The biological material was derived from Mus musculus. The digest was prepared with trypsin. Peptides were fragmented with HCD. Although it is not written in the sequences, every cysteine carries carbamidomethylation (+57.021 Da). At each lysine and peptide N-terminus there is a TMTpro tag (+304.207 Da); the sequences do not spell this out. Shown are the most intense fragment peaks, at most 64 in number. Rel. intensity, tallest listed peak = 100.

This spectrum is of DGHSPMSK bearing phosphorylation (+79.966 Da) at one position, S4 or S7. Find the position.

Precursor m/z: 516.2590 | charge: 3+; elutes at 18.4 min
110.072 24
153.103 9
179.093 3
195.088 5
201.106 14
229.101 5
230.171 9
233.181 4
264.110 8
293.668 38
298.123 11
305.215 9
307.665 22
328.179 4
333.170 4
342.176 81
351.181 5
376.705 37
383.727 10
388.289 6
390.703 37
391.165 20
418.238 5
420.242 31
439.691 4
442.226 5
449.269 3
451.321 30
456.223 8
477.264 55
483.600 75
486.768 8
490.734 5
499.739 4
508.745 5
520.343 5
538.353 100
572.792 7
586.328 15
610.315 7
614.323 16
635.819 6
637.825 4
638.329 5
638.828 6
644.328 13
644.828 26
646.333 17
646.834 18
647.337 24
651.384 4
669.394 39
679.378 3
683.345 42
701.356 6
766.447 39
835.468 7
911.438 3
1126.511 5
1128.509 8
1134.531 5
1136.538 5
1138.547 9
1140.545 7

Ion evidence (y2 at 538.353, y3 at 669.394 and y4 at 766.447) fits S4, not S7. The site is S4, and the peptide is written DGHS[Phospho]PMSK.

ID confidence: almost certain, 99%
Matched peaks: y2 at 538.353; b4-98^2+ at 342.176; precursor-98^3+ at 483.600; b2 at 477.264; b4-98 at 683.345; y4 at 766.447; y3 at 669.394; b5-98^2+ at 390.703; b1 at 420.242; y1 at 451.321; imm(H) at 110.072; b3^2+ at 307.665; b4^2+ at 391.165; b3 at 614.323; a3 at 586.328; int(PM-28) at 201.106; y4^2+ at 383.727; tag ion at 305.215; b6-98^2+ at 456.223; y6-98^2+ at 486.768; y5-98 at 835.468; y2-18 at 520.343; int(PM) at 229.101; int(GH) at 195.088; y5-98^2+ at 418.238; b7-98^2+ at 499.739; y3-18 at 651.384; b5^2+ at 439.691; b6-98 at 911.438; a2 at 449.269